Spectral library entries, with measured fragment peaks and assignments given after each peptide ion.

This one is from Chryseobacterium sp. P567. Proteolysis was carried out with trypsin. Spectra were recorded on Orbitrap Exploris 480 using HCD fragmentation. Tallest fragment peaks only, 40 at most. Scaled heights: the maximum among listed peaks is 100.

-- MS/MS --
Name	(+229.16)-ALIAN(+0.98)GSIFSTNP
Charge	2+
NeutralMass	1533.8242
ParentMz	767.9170
(116.0706;30) = y1
(120.0808;82) = imm(F)
(171.0766;13)
(195.0766;12)
(196.0606;19)
(202.0779;18)
(207.1124;5) = int(FS-CO)
(212.1034;5) = y2-H2O
(213.0871;13) = y2-NH3
(216.0980;9) = int(TN)
(217.0973;5) = int(FS-H2O)
(230.1136;9) = y2
(230.1704;28) = tag ion
(235.1080;7) = int(FS)
(242.0775;7)
(300.1346;8)
(301.2076;11) = b1
(376.2762;8)
(414.2918;20) = b2
(420.2457;10)
(429.2485;5)
(527.3757;37) = b3
(598.4131;32) = b4
(656.4190;5)
(664.3867;8)
(713.4398;40) = b5
(770.4607;25) = b6
(777.4711;8)
(829.4974;11) = a7
(839.4816;52) = b7-H2O
(857.4927;100) = b7
(903.4803;8)
(906.5089;6)
(942.5820;12) = a8
(952.5667;18) = b8-H2O
(956.5267;5)
(970.5768;58) = b8
(1117.6456;13) = b9
(1122.5881;7)
(1186.6677;6) = b10-H2O
Confidence in the match: 99%

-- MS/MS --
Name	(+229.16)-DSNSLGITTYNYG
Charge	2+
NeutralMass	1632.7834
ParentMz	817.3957
(110.0710;10)
(120.0805;9)
(136.0755;76) = imm(Y)
(175.1189;8)
(185.0922;11)
(202.0775;73)
(230.1700;55) = tag ion
(237.1232;14)
(239.1024;10) = y2
(248.1803;6)
(250.1182;17) = int(YN-CO)
(254.1497;7)
(278.1132;24) = int(YN)
(376.2754;24)
(402.2091;8)
(402.2554;8)
(473.2921;10)
(546.2700;9) = b3
(550.7944;6)
(574.3380;13)
(580.3280;9)
(601.3504;6)
(615.2900;6) = b4-H2O
(633.3032;25) = b4
(645.3766;30)
(716.4144;50)
(718.3905;8) = a5
(746.3882;36) = b5
(773.4319;11)
(789.4733;12)
(793.4172;10)
(803.4081;100) = b6
(888.4986;17) = a7
(916.4908;32) = b7
(999.5299;11) = b8-H2O
(1017.5407;15) = b8
(1050.4991;7)
(1100.5759;17) = b9-H2O
(1118.5846;9) = b9
(1121.5464;9)
Confidence in the match: 99%

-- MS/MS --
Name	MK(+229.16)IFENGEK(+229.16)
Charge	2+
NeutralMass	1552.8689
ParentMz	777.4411
(173.1494;4)
(202.0775;10)
(230.1699;62) = tag ion
(315.2591;18)
(343.2541;26)
(376.2754;13) = y1
(432.2939;4)
(433.2968;100)
(471.3122;26)
(472.2219;5)
(502.3181;6)
(548.3236;25)
(562.3388;17) = y3
(606.3804;7)
(634.3757;18)
(659.3557;5) = y4-NH3
(676.3820;12) = y4
(691.3816;13)
(737.4217;4)
(765.4154;24)
(768.9283;6) = prec-NH3 2+
(788.3953;4) = y5-NH3
(789.4650;12)
(805.4233;24) = y5
(878.4987;16) = b5
(920.5056;9)
(952.4918;32) = y6
(1006.5575;12)
(1024.5688;4)
(1065.5759;8) = y7
(1083.5692;9)
(1121.5851;30)
(1152.6078;8)
(1194.6019;5)
(1211.6272;10)
(1324.7128;5)
(1395.7502;6)
(1396.7485;12)
(1397.7510;13)
(1398.7589;14)
Confidence in the match: 95%